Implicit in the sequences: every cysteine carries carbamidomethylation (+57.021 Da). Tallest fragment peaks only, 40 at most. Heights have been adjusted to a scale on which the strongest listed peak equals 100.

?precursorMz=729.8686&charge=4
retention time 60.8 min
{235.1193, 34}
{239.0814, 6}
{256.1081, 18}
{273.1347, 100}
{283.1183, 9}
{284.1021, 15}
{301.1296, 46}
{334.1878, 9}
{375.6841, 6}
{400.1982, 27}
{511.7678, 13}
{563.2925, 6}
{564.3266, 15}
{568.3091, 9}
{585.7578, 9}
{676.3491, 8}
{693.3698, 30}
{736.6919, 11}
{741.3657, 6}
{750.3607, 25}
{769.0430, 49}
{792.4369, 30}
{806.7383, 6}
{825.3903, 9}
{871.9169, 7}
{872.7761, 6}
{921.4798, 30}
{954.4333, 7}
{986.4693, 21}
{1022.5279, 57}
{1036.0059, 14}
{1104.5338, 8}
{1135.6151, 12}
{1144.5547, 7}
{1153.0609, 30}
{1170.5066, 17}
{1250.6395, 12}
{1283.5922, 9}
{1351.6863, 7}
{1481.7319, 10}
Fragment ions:
564.3266 → y4
693.3698 → y5 +E
792.4369 → y6 +V
921.4798 → y7 +E
1022.5279 → y8 +T
511.7678 → y8^2
1135.6151 → y9 +I
568.3091 → y9^2
1250.6395 → y10 +D
1351.6863 → y11 +T
676.3491 → y11^2
871.9169 → y14^2 +FDE
986.4693 → y16^2 +TQ
1036.0059 → y17^2 +V
1104.5338 → y18^2 +H
736.6919 → y18^3
1153.0609 → y19^2 +P
769.0430 → y19^3
806.7383 → y20^3 +I
872.7761 → y22^3 +VV
301.1296 → b2 +NW
400.1982 → b3 +V
1144.5547 → y19-17^2
283.1183 → b2-18
284.1021 → b2-17
273.1347 → a2
235.1193 → PH internal
334.1878 → PHV internal
563.2925 → PHVTQ internal
Putative IDs:
1. NWVVIPHVTQFDETDITEVENFRK, high, 99%
Mods: none | Molecular formula: C132H198N34O41 | Monoisotopic mass: 2915.4454 Da | Intensity explained: 84% | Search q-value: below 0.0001 | Species: Photorhabdus laumondii | Measured neutral mass: 2915.445 Da

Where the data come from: The sample was obtained from Photorhabdus laumondii. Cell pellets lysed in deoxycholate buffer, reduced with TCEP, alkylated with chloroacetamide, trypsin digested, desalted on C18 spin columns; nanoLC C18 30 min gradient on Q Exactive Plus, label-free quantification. Cleaved with trypsin.